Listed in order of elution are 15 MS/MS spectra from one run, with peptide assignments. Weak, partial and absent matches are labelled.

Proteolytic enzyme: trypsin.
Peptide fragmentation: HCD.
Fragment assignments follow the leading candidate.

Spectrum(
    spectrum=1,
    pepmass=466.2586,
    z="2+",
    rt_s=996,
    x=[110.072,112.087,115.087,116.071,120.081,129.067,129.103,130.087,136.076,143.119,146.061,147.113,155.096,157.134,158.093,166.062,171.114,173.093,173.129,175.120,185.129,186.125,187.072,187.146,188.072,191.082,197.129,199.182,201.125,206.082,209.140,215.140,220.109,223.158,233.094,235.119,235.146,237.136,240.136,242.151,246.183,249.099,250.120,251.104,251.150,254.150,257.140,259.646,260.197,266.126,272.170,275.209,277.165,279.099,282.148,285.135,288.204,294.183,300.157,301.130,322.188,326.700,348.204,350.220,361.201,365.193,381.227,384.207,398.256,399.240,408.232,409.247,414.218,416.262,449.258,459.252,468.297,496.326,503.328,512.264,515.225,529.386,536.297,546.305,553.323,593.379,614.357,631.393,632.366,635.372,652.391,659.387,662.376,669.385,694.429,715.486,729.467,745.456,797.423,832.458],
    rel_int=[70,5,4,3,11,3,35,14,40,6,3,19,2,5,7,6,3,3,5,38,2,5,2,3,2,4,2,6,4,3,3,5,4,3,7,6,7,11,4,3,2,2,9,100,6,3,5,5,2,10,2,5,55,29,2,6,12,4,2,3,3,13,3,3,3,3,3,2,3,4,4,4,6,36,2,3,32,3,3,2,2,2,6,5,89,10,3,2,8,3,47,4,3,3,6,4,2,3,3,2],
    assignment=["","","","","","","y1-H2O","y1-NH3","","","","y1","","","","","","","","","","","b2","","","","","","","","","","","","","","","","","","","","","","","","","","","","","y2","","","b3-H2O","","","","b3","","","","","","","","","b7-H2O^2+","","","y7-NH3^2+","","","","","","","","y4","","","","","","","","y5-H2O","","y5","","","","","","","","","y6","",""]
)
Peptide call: [Acetyl]-GSLEVEKK
Confidence: 90%
Theoretical neutral mass: 930.5022 Da
Neutral mass: 930.503 Da
Probable co-eluting peptide: DYVHQLR/2 at m/z 465.74, with 175.120 y1, 279.099 b2, 288.204 y2, 416.262 y3, 515.225 b4, 553.323 y4, 652.391 y5

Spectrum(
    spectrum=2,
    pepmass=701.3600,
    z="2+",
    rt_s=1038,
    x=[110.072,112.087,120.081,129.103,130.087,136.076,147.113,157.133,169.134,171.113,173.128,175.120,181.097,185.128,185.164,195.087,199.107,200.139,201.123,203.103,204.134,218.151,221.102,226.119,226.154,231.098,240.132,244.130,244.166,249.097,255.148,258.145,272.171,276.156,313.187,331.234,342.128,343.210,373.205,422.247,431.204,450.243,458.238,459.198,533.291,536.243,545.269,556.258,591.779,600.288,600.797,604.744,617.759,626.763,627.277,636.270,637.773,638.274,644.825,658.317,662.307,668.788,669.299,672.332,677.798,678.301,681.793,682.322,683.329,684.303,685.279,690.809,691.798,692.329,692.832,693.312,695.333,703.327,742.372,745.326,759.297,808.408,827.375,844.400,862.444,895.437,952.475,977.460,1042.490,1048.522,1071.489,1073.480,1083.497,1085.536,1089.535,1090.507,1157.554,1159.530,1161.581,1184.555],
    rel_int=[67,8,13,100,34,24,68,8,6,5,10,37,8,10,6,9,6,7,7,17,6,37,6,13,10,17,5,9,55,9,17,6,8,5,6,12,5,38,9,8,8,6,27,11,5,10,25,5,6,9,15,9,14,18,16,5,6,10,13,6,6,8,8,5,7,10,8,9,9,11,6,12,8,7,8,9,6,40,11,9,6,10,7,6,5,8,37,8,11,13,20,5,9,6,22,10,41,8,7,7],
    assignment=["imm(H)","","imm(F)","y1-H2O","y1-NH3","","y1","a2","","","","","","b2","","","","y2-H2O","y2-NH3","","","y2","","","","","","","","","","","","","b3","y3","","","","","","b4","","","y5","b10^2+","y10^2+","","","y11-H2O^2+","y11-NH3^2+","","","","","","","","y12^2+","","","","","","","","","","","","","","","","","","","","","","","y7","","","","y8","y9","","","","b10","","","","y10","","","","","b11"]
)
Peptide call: IAQHGSFQSDLAK
Confidence: 99%
Theoretical neutral mass: 1400.7048 Da
Neutral mass: 1400.705 Da

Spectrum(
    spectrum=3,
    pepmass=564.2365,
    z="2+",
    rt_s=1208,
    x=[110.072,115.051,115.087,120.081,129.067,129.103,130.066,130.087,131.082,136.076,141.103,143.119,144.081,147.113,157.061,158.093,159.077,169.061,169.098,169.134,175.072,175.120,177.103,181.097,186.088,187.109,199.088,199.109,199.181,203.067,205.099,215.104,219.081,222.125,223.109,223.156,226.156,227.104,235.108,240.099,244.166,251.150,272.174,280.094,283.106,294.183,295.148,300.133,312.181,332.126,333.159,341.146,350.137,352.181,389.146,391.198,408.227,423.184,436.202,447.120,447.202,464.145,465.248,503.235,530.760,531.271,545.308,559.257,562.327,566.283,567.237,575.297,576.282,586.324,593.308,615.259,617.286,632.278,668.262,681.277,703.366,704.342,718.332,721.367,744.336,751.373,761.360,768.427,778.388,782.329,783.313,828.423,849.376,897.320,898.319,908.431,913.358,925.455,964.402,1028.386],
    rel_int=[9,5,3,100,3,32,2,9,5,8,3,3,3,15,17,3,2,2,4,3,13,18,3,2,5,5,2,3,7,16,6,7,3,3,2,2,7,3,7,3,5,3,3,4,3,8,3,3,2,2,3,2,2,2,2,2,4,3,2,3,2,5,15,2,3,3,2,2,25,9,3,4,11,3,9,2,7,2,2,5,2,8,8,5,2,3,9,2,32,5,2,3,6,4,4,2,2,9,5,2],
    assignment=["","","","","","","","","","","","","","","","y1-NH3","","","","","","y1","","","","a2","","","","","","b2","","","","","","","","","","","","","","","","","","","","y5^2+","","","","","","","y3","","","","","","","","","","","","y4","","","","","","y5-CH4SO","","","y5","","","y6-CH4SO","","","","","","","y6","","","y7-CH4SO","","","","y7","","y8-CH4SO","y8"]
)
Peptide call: VDMTNMNM[Oxidation]R
Confidence: 55%
Could also be: VDMTNM[Oxidation]NMR (confidence 35%)
The peaks do not settle the modification site.
Neutral mass: 1126.458 Da
Probable co-eluting peptide: SDFGQQGNFK/2 at m/z 564.26, with 147.113 y1, 203.067 b2, 294.183 y2, 350.137 b3, 408.227 y3, 465.248 y4, 593.308 y5, 721.367 y6, 778.388 y7, 925.455 y8

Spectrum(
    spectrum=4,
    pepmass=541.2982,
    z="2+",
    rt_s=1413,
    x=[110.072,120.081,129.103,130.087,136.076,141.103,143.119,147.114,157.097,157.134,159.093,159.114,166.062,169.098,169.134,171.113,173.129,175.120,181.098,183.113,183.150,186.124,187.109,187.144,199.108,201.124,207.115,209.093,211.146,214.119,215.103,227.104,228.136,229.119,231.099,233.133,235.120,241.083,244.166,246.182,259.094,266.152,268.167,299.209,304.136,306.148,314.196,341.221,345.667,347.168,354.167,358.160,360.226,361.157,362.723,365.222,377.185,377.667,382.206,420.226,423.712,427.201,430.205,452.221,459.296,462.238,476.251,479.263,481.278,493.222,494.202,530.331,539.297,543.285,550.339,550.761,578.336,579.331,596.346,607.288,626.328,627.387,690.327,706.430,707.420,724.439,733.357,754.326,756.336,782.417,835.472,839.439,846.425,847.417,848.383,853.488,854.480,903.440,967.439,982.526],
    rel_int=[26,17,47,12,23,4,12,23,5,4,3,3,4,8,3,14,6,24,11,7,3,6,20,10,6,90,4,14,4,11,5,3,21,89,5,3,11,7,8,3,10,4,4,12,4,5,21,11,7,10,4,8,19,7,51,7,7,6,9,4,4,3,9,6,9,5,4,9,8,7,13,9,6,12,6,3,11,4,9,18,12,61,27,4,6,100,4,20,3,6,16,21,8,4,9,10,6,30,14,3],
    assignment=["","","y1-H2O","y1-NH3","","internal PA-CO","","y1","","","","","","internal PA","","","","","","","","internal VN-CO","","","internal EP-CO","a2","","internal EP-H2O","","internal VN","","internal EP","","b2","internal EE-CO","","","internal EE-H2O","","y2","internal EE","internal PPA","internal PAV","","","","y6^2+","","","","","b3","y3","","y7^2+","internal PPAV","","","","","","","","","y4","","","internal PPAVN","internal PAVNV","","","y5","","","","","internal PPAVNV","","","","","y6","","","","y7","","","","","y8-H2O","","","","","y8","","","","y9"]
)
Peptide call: VEEPPAVNVK
Confidence: 99%
Theoretical neutral mass: 1080.5815 Da
Neutral mass: 1080.582 Da
Probable co-eluting peptide: IGGVM[Oxidation]IM[Oxidation]GDR/2 at m/z 540.76, with 171.113 b2, 175.120 y1, 228.136 b3, 347.168 y3, 494.202 y4, 607.288 y5, 754.326 y6, 967.439 y9

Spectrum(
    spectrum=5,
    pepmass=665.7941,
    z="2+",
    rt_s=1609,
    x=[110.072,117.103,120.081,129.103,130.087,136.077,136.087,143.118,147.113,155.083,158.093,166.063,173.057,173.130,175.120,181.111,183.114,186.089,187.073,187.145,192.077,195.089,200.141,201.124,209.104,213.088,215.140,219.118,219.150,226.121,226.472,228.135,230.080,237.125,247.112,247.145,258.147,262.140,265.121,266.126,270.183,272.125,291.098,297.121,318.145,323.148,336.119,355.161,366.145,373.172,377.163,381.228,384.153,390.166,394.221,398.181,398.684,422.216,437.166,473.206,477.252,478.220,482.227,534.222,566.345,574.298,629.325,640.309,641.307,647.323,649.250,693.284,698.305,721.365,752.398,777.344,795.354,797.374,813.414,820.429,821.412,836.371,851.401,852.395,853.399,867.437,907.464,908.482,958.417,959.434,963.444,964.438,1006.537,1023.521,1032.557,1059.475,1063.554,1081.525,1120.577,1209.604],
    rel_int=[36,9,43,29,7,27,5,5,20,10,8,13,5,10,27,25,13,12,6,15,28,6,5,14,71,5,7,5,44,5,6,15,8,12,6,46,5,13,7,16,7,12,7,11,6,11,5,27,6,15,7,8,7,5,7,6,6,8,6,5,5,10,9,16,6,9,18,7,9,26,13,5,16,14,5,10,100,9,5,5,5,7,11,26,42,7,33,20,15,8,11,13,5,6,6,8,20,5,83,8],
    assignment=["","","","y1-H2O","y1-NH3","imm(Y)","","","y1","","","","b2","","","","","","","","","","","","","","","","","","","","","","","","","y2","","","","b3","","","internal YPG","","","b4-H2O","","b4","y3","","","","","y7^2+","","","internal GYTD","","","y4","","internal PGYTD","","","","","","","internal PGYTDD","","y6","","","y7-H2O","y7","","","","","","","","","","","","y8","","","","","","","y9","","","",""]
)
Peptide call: GDVTYPGYTDDK
Confidence: 99%
Theoretical neutral mass: 1329.5725 Da
Neutral mass: 1329.574 Da
Probable co-eluting peptide: AHGGVSVFGGVGER/2 at m/z 664.84, with 175.120 y1, 209.104 b2, 266.126 b3, 323.148 b4, 422.216 b5, 574.298 y6, 721.365 y7, 820.429 y8, 907.464 y9, 1006.537 y10, 1063.554 y11, 1120.577 y12

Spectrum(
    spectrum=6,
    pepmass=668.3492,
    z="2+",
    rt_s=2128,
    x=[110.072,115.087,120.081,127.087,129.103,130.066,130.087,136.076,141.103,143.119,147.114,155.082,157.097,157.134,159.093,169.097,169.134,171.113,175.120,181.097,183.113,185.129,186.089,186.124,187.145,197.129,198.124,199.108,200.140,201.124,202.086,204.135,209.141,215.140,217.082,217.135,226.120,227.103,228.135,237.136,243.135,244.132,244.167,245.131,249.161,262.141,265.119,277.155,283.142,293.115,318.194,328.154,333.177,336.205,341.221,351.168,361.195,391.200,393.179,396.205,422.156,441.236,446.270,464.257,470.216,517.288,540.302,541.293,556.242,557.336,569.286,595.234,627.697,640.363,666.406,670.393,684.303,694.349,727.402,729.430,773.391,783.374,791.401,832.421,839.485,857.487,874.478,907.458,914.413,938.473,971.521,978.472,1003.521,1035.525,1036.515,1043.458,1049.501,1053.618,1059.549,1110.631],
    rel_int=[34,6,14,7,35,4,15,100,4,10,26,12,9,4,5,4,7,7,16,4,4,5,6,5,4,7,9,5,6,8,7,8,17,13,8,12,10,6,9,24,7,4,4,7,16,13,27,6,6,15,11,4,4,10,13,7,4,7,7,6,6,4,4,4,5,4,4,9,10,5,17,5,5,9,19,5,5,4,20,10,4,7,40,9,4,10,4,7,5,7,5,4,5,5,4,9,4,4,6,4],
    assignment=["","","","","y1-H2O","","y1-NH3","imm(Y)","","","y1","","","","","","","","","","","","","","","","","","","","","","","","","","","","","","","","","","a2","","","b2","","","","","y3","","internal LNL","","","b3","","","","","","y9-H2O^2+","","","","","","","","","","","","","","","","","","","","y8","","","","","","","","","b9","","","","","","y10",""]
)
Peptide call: YLNLSNNALGEK
Confidence: 98%
Theoretical neutral mass: 1334.6830 Da
Neutral mass: 1334.684 Da
Probable co-eluting peptide: VGSGPFPTEIM[Oxidation]GK/2 at m/z 668.33, with 157.097 b2, 204.135 y2, 244.132 b3, 351.168 y3, 694.349 y6, 791.401 y7, 938.473 y8, 1035.525 y9

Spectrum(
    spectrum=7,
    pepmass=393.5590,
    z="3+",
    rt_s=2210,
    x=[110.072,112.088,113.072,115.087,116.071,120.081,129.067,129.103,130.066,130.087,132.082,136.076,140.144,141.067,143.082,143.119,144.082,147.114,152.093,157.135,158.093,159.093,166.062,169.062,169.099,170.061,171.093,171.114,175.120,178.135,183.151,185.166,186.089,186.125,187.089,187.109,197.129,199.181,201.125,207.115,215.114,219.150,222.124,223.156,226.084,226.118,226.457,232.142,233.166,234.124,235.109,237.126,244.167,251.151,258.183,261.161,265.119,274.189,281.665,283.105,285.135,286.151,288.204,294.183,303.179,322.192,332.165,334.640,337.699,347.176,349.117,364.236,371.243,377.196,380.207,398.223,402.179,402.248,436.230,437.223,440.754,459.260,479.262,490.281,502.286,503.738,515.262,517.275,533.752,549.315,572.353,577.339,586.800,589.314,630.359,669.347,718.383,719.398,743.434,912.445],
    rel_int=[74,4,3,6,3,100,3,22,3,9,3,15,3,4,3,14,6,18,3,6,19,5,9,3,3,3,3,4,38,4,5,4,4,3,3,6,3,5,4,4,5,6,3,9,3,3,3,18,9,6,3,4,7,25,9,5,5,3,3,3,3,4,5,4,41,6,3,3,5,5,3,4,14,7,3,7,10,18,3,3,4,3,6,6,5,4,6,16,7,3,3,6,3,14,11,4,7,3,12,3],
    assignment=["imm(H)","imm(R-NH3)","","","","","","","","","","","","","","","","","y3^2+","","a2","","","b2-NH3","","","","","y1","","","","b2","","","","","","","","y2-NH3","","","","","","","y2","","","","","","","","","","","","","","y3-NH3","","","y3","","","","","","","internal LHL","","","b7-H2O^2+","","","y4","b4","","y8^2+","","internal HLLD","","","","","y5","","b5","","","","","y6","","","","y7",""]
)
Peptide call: NALHLLDVAGR
Confidence: 99%
Theoretical neutral mass: 1177.6568 Da
Neutral mass: 1177.655 Da

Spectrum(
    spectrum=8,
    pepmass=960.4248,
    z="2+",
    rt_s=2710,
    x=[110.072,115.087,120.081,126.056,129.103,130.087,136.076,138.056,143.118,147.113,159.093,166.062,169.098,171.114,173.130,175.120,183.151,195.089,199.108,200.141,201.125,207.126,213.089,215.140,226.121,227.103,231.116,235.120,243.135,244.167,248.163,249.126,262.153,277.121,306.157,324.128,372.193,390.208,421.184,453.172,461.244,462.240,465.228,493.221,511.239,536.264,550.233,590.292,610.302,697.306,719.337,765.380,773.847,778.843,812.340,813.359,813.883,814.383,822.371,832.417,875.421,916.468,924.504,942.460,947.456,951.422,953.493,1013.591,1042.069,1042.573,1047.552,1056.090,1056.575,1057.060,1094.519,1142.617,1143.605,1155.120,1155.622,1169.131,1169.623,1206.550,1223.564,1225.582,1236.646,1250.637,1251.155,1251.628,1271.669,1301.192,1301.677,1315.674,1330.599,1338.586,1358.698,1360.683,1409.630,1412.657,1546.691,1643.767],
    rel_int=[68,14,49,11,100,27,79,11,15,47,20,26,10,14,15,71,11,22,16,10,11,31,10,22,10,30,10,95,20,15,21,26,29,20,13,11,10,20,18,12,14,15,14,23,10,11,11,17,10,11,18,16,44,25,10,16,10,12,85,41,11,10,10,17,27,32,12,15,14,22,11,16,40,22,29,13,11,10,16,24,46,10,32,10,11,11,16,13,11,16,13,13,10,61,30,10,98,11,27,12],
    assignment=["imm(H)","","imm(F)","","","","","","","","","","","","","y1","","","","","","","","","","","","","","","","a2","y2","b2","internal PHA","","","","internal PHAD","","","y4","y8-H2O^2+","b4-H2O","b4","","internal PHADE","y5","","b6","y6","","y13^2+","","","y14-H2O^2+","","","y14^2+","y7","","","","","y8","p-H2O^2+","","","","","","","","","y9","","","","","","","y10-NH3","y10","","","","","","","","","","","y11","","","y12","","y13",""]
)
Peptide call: EFPHADEFDLEQAESR
Confidence: 99%
Theoretical neutral mass: 1918.8333 Da
Neutral mass: 1918.835 Da

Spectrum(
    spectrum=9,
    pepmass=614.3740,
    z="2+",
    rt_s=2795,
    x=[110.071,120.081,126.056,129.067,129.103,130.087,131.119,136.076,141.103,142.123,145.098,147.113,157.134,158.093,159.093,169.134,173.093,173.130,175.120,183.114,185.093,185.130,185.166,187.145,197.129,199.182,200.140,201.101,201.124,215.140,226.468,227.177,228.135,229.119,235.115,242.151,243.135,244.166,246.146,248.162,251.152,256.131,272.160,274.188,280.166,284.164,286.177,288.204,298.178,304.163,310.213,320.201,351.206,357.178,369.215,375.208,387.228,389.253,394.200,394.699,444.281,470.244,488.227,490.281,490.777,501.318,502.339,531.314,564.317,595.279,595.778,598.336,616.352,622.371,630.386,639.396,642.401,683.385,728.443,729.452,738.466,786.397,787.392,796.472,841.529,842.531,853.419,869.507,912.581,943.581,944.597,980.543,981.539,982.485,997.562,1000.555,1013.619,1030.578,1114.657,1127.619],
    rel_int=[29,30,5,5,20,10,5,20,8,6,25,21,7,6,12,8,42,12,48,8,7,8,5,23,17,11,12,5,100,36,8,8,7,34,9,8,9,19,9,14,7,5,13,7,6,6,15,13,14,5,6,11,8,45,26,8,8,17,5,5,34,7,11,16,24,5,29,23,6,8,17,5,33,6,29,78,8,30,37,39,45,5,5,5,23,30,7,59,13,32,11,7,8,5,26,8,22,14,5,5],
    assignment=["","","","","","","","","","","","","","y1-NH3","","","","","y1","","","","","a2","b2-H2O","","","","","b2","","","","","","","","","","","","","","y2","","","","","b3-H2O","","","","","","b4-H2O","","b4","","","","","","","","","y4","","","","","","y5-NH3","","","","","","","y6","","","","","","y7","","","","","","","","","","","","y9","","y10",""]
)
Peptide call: LTTAILNQVVR
Confidence: 99%
Theoretical neutral mass: 1226.7347 Da
Neutral mass: 1226.733 Da

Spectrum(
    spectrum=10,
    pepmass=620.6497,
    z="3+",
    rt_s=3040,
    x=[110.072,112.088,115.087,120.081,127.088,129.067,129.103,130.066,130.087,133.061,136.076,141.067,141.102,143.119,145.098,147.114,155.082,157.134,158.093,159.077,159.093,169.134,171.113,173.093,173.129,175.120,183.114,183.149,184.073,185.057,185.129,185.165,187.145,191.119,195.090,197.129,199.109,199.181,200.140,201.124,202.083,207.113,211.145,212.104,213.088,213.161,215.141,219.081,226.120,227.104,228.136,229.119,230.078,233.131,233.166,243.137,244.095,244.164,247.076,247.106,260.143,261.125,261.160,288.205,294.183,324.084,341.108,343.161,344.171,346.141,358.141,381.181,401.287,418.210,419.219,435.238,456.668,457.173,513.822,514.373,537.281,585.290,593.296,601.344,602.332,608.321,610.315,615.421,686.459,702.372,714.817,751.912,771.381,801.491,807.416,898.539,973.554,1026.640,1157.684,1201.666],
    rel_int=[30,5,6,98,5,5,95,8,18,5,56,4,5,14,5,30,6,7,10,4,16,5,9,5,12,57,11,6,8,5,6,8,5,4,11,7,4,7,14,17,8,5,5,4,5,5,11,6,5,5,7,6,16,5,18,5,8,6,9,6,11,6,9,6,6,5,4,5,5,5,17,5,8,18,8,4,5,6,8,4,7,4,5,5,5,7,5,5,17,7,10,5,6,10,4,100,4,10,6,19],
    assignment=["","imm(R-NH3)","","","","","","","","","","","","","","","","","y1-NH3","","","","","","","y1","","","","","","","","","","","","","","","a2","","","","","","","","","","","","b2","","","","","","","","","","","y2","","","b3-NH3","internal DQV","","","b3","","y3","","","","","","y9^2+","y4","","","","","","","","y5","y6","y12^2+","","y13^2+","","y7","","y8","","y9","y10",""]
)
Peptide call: NDQVDMMKPDATIILR
Confidence: 99%
Theoretical neutral mass: 1858.9281 Da
Neutral mass: 1858.927 Da

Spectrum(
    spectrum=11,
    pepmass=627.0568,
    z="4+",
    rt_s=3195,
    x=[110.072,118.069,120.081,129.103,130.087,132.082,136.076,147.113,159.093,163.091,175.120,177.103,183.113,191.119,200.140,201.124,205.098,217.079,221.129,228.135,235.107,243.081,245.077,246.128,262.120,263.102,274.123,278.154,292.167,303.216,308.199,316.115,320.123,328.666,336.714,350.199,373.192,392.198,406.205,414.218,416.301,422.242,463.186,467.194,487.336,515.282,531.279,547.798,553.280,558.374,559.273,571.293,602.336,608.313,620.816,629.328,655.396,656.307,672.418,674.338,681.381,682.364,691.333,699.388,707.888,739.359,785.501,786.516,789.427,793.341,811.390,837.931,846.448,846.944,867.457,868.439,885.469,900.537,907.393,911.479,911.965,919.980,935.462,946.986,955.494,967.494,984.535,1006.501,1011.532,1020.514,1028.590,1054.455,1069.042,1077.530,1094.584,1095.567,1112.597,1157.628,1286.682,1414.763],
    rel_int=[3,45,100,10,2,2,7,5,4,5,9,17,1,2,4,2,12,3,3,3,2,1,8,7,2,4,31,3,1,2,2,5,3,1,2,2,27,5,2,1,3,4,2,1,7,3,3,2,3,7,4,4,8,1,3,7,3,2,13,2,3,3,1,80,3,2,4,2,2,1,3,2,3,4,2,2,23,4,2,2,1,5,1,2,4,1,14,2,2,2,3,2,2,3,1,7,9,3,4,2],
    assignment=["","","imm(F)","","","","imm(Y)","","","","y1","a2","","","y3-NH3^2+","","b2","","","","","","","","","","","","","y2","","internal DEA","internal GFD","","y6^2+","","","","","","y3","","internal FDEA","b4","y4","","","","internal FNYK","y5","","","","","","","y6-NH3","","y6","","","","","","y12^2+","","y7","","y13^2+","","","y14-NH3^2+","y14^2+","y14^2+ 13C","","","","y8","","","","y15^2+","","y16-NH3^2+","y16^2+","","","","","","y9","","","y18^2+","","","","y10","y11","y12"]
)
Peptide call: FGFDEAFNYKEEQDLNAALKR
Confidence: 99%
Theoretical neutral mass: 2504.1972 Da
Neutral mass: 2504.198 Da

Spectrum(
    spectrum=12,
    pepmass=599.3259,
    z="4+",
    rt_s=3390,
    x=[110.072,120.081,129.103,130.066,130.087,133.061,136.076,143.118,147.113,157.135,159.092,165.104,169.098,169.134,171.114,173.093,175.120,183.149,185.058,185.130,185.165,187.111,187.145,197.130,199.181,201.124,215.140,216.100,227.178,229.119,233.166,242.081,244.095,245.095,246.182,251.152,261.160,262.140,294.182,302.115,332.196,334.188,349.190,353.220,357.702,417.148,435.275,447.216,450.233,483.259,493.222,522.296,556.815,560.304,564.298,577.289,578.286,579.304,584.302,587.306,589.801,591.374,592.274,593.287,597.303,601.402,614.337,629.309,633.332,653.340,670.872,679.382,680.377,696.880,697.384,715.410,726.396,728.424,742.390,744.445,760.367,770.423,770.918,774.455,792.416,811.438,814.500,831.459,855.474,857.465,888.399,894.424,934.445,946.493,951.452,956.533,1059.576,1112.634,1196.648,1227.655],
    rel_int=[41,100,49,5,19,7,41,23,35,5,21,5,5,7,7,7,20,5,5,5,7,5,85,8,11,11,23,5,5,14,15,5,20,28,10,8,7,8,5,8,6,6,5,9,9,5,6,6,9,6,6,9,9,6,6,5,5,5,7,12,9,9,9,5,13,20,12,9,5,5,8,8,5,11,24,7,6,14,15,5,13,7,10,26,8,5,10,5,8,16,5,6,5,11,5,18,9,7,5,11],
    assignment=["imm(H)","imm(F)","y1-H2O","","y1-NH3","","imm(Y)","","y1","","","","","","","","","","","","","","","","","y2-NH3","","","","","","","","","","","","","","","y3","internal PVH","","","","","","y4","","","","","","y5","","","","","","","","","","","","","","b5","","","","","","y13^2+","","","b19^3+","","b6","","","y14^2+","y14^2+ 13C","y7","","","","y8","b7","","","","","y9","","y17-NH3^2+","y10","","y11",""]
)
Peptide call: KHEAYLLFPVHLDGTLLDNAK
Confidence: 99%
Theoretical neutral mass: 2393.2743 Da
Neutral mass: 2393.274 Da

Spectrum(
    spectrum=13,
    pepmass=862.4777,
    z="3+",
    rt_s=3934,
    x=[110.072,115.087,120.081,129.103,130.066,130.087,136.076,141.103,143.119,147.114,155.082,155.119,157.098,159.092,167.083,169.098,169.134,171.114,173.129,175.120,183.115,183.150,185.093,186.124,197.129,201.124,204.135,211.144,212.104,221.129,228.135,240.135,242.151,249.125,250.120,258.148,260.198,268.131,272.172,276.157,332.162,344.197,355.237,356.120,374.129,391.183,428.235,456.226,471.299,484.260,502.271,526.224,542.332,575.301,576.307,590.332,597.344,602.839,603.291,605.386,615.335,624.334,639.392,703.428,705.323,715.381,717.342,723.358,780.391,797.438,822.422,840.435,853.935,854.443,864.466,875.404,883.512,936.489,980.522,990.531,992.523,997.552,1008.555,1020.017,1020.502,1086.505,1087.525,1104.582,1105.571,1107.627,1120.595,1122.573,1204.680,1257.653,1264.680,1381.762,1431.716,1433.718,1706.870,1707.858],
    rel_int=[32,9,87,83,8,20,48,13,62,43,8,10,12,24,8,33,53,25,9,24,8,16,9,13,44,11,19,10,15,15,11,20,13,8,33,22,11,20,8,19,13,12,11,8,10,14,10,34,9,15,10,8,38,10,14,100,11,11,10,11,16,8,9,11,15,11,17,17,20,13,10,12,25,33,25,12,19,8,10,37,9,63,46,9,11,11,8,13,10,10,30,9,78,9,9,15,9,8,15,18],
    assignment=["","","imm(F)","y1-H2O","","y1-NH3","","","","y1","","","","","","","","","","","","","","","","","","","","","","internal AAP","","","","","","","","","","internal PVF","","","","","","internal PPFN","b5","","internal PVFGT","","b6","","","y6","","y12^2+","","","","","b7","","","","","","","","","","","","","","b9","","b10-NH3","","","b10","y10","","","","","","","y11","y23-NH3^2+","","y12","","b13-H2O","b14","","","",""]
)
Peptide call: KLSAAAPPFNPSTVPVFGTIPAAGFK
Confidence: 90%
Theoretical neutral mass: 2584.4053 Da
Neutral mass: 2584.411 Da

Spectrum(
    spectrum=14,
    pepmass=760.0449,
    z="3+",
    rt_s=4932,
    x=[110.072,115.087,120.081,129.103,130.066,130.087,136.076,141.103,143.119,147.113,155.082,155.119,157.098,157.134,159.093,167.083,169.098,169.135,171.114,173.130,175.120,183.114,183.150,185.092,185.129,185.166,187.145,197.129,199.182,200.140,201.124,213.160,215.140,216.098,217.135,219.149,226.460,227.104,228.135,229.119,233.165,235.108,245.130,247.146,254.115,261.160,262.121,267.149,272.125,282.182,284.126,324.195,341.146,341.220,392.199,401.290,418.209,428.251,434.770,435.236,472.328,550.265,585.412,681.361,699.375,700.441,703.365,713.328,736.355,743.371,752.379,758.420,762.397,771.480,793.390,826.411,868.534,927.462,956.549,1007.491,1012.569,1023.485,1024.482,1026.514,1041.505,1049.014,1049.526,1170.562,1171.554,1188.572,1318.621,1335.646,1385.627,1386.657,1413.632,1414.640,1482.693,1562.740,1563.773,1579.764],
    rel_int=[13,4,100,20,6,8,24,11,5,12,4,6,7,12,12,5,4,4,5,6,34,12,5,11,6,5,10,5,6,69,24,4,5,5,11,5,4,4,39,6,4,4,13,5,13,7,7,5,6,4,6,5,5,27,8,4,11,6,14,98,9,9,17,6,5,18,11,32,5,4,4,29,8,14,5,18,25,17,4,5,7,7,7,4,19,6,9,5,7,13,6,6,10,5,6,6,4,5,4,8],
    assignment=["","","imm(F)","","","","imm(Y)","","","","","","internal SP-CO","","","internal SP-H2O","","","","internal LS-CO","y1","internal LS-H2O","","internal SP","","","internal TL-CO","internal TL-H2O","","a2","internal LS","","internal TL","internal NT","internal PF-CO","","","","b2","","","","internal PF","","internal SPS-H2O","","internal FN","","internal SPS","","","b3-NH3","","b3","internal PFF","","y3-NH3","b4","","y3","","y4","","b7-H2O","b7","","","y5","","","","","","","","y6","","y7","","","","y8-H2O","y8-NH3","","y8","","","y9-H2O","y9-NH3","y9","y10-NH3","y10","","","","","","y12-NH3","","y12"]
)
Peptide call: NLLSPSSPFFFNTLYDPYR
Confidence: 99%
Theoretical neutral mass: 2277.1106 Da
Neutral mass: 2277.113 Da

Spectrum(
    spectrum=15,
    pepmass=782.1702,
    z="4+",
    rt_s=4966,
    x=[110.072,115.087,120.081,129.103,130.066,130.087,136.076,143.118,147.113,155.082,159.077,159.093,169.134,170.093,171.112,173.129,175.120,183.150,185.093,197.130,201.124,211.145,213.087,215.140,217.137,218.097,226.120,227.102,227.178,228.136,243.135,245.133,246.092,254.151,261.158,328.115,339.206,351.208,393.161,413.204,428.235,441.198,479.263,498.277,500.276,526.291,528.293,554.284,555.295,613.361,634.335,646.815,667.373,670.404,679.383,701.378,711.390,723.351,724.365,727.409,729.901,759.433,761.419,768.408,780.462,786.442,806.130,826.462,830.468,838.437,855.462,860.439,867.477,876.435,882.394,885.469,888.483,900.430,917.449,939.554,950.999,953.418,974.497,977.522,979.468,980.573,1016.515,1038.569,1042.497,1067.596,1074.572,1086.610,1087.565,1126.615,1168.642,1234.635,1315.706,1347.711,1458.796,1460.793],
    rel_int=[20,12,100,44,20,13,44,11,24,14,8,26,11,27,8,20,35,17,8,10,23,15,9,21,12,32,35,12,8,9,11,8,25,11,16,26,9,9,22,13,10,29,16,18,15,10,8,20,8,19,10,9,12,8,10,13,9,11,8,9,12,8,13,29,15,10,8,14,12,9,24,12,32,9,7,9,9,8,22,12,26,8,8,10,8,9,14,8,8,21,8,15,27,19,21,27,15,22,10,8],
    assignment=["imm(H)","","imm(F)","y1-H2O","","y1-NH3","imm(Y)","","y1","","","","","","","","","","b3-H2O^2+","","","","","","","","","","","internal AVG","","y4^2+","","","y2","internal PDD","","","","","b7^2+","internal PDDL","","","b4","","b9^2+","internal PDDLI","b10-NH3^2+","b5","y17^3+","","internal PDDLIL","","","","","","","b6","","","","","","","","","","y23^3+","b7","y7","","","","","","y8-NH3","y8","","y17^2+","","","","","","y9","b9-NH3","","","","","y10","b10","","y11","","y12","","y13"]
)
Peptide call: KEELLNQLSAVPDDLILFAVGHYAEVNK
Confidence: 99%
Theoretical neutral mass: 3124.6445 Da
Neutral mass: 3124.652 Da